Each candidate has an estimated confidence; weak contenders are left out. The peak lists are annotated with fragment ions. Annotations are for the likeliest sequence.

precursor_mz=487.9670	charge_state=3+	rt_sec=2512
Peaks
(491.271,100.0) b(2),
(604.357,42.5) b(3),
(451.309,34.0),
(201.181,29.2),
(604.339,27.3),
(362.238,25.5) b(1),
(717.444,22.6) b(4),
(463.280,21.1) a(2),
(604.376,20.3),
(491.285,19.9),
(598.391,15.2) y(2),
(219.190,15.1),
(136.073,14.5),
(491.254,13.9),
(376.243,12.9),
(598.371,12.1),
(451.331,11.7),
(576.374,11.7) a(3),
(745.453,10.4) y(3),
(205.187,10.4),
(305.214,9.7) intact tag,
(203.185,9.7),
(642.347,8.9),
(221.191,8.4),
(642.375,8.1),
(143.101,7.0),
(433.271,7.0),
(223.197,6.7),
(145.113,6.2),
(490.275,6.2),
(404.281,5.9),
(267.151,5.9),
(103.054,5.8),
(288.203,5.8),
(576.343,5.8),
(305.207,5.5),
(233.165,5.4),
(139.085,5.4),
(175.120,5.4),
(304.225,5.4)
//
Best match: [+304.2054]-GEILFFK[+304.2054]
Est. probability: 95%
Mods: an iTRAQ 8-plex tag on the N-terminus and an iTRAQ 8-plex tag on K7; Chemical formula: C57[13C]14H112N14[15N]2O16; Precursor mass error: -4.2 ppm; Bonds covered: 5 of 6; Residues the ladder does not order: F6-K7

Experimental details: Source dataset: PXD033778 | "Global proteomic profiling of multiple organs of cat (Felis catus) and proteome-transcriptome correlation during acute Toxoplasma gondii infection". Organism of origin: Felis catus. Experimental condition: time: 7 days post-infection. Protease for the digest: trypsin. The experiment used TripleTOF 5600 as its mass spectrometer.